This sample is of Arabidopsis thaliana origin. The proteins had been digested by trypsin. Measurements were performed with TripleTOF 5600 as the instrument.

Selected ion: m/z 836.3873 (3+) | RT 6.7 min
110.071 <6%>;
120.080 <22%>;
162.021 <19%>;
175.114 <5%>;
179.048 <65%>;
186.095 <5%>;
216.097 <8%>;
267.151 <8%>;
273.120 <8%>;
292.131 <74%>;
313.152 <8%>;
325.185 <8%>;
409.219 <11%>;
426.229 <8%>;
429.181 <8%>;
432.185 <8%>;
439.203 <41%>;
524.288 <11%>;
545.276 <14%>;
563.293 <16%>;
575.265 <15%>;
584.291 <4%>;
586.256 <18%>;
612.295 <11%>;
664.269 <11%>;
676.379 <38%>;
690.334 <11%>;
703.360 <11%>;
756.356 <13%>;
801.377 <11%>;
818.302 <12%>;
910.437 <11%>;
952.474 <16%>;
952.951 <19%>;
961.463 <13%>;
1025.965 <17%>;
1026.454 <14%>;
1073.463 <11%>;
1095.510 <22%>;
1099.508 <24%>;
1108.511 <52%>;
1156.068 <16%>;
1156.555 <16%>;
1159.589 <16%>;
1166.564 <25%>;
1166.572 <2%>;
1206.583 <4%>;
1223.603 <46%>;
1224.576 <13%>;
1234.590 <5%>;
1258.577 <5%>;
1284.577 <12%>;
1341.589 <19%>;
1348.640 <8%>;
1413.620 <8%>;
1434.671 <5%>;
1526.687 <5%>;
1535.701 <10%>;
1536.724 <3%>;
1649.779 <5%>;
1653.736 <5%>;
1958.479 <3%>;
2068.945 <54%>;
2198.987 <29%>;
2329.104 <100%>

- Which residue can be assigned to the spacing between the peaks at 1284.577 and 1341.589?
  The observed gap, 57.012, agrees with the residue mass of glycine (G), 57.021.

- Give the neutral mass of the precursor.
  The m/z less the proton mass (1.00728), all multiplied by 3, is 2506.140 Da.

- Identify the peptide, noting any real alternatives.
  HTGPGILSM[+15.9949]ANAGPNTNGSQFFIC[+57.0215], almost certain, 99%

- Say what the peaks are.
  110.071	H immonium
120.080	F immonium
179.048	y1
216.097	internal-NT
273.120	internal-TNG
292.131	y2
313.152	internal-PNT
325.185	internal-GPGI
439.203	y3
545.276	b6-H2O
563.293	b6
575.265	b12-NH3^2
612.295	b13^2
676.379	b7
910.437	b9
961.463	b20^2
1025.965	b21-H2O^2
1026.454	b21-NH3^2
1073.463	y9
1095.510	b11
1099.508	b22-H2O^2
1108.511	b22^2
1156.068	b23-H2O^2
1156.555	b23-NH3^2
1159.589	b13-CH4SO
1166.564	b12
1223.603	b13
1284.577	y11
1341.589	y12
1434.671	b15
1526.687	y14
1535.701	b16
1649.779	b17
2068.945	b21
2198.987	b22-NH3
2329.104	b23